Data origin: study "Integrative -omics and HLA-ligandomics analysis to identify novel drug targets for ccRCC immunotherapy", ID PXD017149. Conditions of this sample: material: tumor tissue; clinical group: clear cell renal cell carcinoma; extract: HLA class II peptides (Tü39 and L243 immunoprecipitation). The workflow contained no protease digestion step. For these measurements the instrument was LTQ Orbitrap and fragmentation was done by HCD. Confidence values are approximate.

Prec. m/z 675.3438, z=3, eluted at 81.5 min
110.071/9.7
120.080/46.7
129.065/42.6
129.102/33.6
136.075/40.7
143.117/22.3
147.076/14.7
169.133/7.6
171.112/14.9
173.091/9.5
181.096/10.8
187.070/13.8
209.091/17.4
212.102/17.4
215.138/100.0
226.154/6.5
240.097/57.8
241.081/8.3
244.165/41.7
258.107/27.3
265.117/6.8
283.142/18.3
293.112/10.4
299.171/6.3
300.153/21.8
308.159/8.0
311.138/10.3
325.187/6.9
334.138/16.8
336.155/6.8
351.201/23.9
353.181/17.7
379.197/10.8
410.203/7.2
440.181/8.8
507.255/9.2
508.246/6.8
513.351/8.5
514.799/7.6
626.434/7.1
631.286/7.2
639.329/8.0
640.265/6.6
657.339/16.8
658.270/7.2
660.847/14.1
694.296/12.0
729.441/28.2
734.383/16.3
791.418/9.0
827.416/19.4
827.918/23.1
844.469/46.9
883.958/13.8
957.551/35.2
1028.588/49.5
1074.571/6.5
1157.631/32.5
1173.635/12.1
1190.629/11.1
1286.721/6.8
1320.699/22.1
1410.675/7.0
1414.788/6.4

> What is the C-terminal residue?
Lysine (K).

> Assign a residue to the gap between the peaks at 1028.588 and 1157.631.
The interval measures 129.043 and matches glutamate (E), residue mass 129.043.

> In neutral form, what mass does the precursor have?
Neutral mass = 3 × (m/z − 1.00728) = 2023.010 Da.

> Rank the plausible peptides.
EQLGEFYEALDCLRIPK 0.99

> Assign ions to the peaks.
120.080 immonium F | 129.102 y1-H2O | 136.075 immonium Y | 143.117 internal-LG-CO | 171.112 internal-LG | 187.070 internal-GE | 226.154 y2-H2O | 240.097 b2-H2O | 241.081 b2-NH3 | 244.165 y2 | 258.107 b2 | 265.117 internal-YE-CO | 283.142 internal-FY-CO | 293.112 internal-YE | 299.171 internal-QLG | 300.153 internal-LGE | 311.138 internal-FY | 334.138 internal-GEF | 353.181 b3-H2O | 410.203 b4-H2O | 440.181 internal-EFY | 513.351 y4 | 514.799 y9²⁺ | 626.434 y5 | 660.847 y11²⁺ | 729.441 y6 | 734.383 y12²⁺ | 827.416 y14²⁺ | 827.918 y14²⁺ 13C | 844.469 y7 | 883.958 y15²⁺ | 957.551 y8 | 1028.588 y9 | 1157.631 y10 | 1320.699 y11

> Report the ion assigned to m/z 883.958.
That's y15²⁺ at m/z 883.958, in other words the last 15 residues (LGEFYEALDCLRIPK), charge 2+.